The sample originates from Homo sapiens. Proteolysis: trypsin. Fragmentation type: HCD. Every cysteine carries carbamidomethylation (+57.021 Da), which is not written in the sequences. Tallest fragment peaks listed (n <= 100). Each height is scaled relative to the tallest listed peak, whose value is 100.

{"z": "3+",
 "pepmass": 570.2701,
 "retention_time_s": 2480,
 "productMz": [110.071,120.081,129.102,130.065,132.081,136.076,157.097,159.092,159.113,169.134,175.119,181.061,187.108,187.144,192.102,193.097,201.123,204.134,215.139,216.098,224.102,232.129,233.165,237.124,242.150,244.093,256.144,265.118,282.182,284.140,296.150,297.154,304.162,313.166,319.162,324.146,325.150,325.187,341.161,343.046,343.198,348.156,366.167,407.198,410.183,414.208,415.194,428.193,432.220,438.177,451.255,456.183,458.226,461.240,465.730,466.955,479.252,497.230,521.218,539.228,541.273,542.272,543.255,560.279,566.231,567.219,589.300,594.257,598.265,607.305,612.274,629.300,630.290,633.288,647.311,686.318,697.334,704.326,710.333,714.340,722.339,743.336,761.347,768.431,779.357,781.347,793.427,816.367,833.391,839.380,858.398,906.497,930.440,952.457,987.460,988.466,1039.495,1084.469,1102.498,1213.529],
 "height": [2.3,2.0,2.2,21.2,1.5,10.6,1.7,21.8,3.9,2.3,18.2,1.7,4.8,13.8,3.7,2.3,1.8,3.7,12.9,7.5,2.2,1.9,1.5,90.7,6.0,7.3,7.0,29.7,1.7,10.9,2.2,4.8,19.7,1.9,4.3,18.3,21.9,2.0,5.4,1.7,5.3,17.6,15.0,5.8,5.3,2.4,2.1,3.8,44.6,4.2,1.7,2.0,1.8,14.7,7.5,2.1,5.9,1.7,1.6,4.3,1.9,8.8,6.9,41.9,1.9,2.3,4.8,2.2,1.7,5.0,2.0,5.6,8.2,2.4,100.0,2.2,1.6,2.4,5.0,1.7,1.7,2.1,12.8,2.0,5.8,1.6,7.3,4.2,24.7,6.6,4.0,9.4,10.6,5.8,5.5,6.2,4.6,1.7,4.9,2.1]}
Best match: TYTLQDGPWSQQER
Probability: 99%
Mods: none | Molecular formula: C74H109N21O26 | Calculated monoisotopic mass: 1707.7853 Da | Mass error: +1.9 ppm | Intensity explained: 76% | Bond coverage: 12 of 13 | Protein: ATP-binding cassette sub-family C member 11 (ABCC11, Q96J66) | Position in protein: 35-48 | Taxon: Homo sapiens | Order not shown by the fragments: T1-Y2
Identified fragments: imm(Y) = 136.076, imm(W) = 159.092, y1 = 175.119, internal TL-CO = 187.144, internal TL = 215.139, internal SQ = 216.098, a2 = 237.124, internal LQ = 242.150, internal QD = 244.093, internal PW-CO = 256.144, b2 = 265.118, internal PW = 284.140, y2 = 304.162, internal TLQ-H2O = 325.187, internal GPW = 341.161, internal TLQ = 343.198, b3-H2O = 348.156, b3 = 366.167, y3-H2O = 414.208, y3-NH3 = 415.194, internal GPWS = 428.193, y3 = 432.220, a4 = 451.255, internal TLQD = 458.226, b4-H2O = 461.240, y7(2+) = 465.730, b4 = 479.252, y4-H2O = 542.272, y4-NH3 = 543.255, y4 = 560.279, b5-H2O = 589.300, b5 = 607.305, y5-H2O = 629.300, y5-NH3 = 630.290, y5 = 647.311, b6-H2O = 704.326, b6 = 722.339, b7-H2O = 761.347, b7 = 779.357, y6-NH3 = 816.367, y6 = 833.391, b8-H2O = 858.398, y7 = 930.440, y8 = 987.460, y8+i = 988.466, y9 = 1102.498, y10-NH3 = 1213.529